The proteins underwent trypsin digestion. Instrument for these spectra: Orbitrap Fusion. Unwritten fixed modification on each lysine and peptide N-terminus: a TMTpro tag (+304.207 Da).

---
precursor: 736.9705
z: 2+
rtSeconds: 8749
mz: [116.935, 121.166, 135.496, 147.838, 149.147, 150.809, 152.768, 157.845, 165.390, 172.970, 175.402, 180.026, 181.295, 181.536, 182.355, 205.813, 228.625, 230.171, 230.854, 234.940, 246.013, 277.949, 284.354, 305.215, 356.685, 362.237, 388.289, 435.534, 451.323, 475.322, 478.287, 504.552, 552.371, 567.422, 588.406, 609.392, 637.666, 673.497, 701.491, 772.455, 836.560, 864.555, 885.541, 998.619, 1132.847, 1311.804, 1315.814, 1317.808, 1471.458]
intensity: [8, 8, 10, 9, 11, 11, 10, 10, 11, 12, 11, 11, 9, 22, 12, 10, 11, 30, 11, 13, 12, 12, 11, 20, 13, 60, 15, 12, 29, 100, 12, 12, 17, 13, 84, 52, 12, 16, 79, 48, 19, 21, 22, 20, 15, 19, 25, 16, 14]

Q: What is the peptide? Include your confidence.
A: {"GILLYGTK": "99%"}

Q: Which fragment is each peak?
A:
y1	451.323
y2	552.371
y3	609.392
y4	772.455
y5	885.541
y6	998.619
b1	362.237
b2	475.322
b3	588.406
b4	701.491
b5	864.555
a4	673.497
a5	836.560
intact tag	305.215

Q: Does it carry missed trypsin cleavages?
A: No missed sites.

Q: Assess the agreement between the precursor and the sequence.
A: The error is +0.3 ppm, given a calculated m/z of 736.9702.

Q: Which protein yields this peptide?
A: Very long-chain specific acyl-CoA dehydrogenase, mitochondrial (Acadvl, P50544), residues 189 to 196.

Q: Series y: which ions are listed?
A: y1, y2, y3, y4, y5 and y6.